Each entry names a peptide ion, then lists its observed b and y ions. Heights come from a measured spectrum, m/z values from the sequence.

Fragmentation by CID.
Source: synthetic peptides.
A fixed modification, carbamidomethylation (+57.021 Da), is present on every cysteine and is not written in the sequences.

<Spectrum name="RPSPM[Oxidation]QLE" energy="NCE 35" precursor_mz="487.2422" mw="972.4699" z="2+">
<masses>413.72 713.34 826.42 254.16 357.17 720.32 261.14 585.28 341.19 633.29 148.06 389.20</masses>
<heights>100 37 27 23 23 14 10 8 7 7 6 3</heights>
<assignment>"b7++" "b6+" "b7+" "b2+" "b6++" "y6+" "y2+" "b5+" "b3+" "y5+" "y1+" "y3+"</assignment>
</Spectrum>

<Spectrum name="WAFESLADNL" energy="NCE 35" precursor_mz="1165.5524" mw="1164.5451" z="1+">
<masses>920.41 1034.46 734.35 805.39 908.44 632.33 534.23 761.37 545.29 621.27 405.19 432.21 979.47</masses>
<heights>100 74 51 50 30 22 18 15 8 8 4 3 2</heights>
<assignment>"b8+" "b9+" "b6+" "b7+" "y8+" "y6+" "b4+" "y7+" "y5+" "b5+" "b3+" "y4+" "y9+"</assignment>
</Spectrum>

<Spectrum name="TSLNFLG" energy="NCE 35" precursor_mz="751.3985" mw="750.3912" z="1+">
<masses>676.37 563.28 416.21 450.23 302.17 336.19</masses>
<heights>100 63 11 6 1 1</heights>
<assignment>"b6+" "b5+" "b4+" "y4+" "b3+" "y3+"</assignment>
</Spectrum>

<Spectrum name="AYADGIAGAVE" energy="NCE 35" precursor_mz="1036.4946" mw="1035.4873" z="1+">
<masses>889.44 790.37 802.39 731.36 719.34 591.28 662.31 616.33 446.22 559.31 478.19 965.46</masses>
<heights>100 61 36 21 17 13 12 11 5 4 3 1</heights>
<assignment>"b10+" "b9+" "y9+" "y8+" "b8+" "b6+" "b7+" "y7+" "y5+" "y6+" "b5+" "y10+"</assignment>
</Spectrum>

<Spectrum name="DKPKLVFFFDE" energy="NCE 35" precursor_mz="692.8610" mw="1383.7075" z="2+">
<masses>1141.59 619.33 635.35 975.57 828.50 1122.63 557.22 263.09 410.16 561.82 681.43 704.29 582.36 571.30 803.36 916.45 244.13 1237.66 469.28 488.29 1044.54 341.18 414.75</masses>
<heights>100 85 79 46 44 39 33 28 27 26 26 16 15 14 10 7 6 6 5 5 4 2 2</heights>
<assignment>"y9+" "b10++" "y10++" "b8+" "b7+" "b9+" "y4+" "y2+" "y3+" "b9++" "b6+" "y5+" "b5+" "y9++" "y6+" "y7+" "b2+" "b10+" "b4+" "b8++" "y8+" "b3+" "b7++"</assignment>
</Spectrum>